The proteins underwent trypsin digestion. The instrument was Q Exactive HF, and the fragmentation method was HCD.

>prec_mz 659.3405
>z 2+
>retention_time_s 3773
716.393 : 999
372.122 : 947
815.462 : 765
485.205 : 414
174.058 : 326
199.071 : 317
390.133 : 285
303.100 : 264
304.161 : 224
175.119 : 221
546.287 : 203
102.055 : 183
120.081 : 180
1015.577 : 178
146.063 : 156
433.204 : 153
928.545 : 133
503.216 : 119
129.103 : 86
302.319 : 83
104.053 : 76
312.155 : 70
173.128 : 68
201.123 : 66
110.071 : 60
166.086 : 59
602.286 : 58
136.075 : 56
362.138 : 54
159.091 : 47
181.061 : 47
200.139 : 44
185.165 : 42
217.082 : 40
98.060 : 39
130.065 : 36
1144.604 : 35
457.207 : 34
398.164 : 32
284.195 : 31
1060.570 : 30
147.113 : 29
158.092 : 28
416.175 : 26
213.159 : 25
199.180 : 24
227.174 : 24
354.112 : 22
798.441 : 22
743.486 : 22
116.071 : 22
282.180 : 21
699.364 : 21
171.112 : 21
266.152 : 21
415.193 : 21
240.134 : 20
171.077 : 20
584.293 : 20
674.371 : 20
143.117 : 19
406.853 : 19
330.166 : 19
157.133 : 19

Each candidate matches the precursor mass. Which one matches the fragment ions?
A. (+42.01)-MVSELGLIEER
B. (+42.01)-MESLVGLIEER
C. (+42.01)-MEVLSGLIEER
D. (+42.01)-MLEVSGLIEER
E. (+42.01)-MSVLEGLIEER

Answer: B
The counts of b and y ions that match are 8 for A, 13 for B, 10 for C, 8 for D and 8 for E.

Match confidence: confident
Fragment ions: 102.055 imm(E); 104.053 imm(M); 143.117 int GL-CO; 146.063 a1; 158.092 y1-NH3; 171.112 int GL; 173.128 int SL-CO; 174.058 b1; 175.119 y1; 185.165 int LV-CO; 199.071 int ES-H2O; 199.180 int LI-CO; 201.123 int SL; 213.159 int LV; 217.082 int ES; 227.174 int LI; 284.195 int GLI; 303.100 b2; 304.161 y2; 312.155 int ESL-H2O; 330.166 int ESL; 362.138 a3; 372.122 b3-H2O; 390.133 b3; 415.193 y3-H2O; 416.175 y3-NH3; 433.204 y3; 485.205 b4-H2O; 503.216 b4; 546.287 y4; 602.286 b5; 699.364 y6-NH3; 716.393 y6; 798.441 y7-NH3; 815.462 y7; 928.545 y8; 1015.577 y9